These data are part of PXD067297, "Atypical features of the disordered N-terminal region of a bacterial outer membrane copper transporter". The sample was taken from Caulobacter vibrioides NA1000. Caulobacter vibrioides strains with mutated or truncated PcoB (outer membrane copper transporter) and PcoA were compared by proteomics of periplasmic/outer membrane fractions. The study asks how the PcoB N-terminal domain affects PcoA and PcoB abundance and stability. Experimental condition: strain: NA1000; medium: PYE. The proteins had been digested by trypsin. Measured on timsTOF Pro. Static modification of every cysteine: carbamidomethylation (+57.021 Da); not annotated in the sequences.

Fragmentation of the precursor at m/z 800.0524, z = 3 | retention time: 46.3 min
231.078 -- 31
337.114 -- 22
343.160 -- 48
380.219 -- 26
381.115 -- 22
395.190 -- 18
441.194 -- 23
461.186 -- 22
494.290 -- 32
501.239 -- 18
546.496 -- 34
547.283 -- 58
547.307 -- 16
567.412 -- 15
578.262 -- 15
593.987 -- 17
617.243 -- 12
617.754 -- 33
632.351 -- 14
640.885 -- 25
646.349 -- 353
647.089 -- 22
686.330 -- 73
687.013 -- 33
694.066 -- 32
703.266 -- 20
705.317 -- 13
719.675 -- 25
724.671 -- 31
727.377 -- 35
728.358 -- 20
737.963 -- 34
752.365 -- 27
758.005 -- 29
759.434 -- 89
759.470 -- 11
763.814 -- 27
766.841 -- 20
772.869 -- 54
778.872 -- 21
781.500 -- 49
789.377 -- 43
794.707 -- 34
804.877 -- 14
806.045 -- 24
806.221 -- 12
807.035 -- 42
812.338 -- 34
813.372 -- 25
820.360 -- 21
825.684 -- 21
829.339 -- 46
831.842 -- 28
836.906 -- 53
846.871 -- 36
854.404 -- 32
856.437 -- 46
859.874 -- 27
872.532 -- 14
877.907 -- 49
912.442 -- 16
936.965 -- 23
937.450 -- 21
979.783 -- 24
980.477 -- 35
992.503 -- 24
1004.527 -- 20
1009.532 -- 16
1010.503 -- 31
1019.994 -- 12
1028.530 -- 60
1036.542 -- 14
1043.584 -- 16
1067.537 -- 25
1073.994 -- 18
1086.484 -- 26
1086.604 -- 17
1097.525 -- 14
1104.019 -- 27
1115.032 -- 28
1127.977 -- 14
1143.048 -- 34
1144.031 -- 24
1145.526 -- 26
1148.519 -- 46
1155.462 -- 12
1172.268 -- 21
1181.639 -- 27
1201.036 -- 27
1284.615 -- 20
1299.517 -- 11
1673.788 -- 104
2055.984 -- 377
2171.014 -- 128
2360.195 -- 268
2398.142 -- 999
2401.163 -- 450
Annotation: prec (2398.142), y6 (646.349), y21 (2171.014), y7 (759.434), y5 (547.283), y22(2+) (1143.048), y7(2+) (380.219), b3 (381.115), y20(2+) (1009.532), y10 (1043.584), y8 (872.532)
Possible sequences: {"LNDPSSIQGGFNSGNLLVGDISR, carrying a potassium ion in place of a proton (+37.956 Da) at an undetermined site": "toss-up, 40%"}
Precursor neutral mass: 2397.135 Da